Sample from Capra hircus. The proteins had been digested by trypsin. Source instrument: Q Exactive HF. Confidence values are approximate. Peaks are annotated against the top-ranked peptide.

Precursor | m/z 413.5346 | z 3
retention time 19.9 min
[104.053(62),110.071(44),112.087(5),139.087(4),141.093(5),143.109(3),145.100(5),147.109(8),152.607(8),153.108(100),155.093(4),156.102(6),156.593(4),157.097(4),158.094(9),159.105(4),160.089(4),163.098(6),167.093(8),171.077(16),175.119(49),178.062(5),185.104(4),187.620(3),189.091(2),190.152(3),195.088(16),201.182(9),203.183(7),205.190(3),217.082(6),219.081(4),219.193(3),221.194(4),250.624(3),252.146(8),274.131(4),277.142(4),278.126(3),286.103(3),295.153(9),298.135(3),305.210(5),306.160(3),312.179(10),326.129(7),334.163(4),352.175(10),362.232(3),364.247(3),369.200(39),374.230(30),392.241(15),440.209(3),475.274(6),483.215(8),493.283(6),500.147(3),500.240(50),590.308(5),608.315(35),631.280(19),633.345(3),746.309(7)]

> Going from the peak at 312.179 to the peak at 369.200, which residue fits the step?
The step is 57.021; glycine (G) has residue mass 57.021 and matches it.

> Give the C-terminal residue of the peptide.
Arginine, written R.

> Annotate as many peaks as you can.
104.053: imm(M) | 110.071: imm(H) | 112.087: imm(R-NH3) | 156.593: y2^2 | 158.094: y1-NH3 | 167.093: internal-GH-CO | 175.119: y1 | 185.104: y3^2 | 195.088: internal-GH | 217.082: internal-TN[+0.9840] | 250.624: y4^2 | 295.153: y2-NH3 | 312.179: y2 | 326.129: internal-MGH | 352.175: y3-NH3 | 364.247: a1 | 369.200: y3 | 392.241: b1 | 475.274: b2-H2O | 483.215: y4-NH3 | 500.240: y4 | 590.308: b3-H2O | 608.315: b3 | 631.280: y5 | 746.309: y6

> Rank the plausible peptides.
[+304.2054]-STN[+0.9840]MMGHR
Estimated probability: 99%

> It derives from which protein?
Translocation protein SEC62 (SEC62, A0A452FE89), residues 40 to 47.

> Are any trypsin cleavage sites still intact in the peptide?
None present.